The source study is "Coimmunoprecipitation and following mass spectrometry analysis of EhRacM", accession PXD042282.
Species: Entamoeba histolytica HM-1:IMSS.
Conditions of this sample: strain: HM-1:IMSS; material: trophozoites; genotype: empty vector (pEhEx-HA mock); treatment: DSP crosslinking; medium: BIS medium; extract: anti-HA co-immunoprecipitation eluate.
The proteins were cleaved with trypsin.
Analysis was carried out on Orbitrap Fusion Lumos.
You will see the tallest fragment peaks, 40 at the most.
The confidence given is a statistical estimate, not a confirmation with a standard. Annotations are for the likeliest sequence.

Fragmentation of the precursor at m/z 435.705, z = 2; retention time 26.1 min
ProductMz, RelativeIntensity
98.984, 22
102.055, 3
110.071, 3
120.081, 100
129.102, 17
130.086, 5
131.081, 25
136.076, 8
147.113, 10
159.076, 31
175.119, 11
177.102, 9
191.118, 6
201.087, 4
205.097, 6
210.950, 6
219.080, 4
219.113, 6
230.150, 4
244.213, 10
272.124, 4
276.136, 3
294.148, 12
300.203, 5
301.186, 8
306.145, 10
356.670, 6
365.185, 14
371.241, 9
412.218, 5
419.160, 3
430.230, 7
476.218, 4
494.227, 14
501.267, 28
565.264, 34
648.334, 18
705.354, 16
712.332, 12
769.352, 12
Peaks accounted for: 102.055 (immonium E) | 120.081 (immonium F) | 129.102 (y1-H2O) | 130.086 (y1-NH3) | 131.081 (a2) | 147.113 (y1) | 159.076 (b2) | 177.102 (int GF-CO) | 191.118 (int FA-CO) | 201.087 (int AE) | 205.097 (int GF) | 219.080 (int AM[Oxidation]) | 219.113 (int FA) | 230.150 (y2-CH4SO) | 272.124 (int AEA) | 276.136 (y2-H2O) | 294.148 (y2) | 301.186 (y3-CH4SO) | 306.145 (b3) | 356.670 (y6++) | 365.185 (y3) | 419.160 (int AEAM[Oxidation]) | 430.230 (y4-CH4SO) | 476.218 (y4-H2O) | 494.227 (y4) | 501.267 (y5-CH4SO) | 565.264 (y5) | 648.334 (y6-CH4SO) | 705.354 (y7-CH4SO) | 712.332 (y6) | 769.352 (y7)
Top hit: TGFAEAM[Oxidation]K
Est. probability: 0.99
Theoretical neutral mass: 869.3953 Da | Cleavages seen: 7 of 7 | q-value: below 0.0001 | Protein match: phenylalanine--tRNA ligase (EHI_078230, C4M538) | Position in protein: 99-106 | Precursor neutral mass: 869.395 Da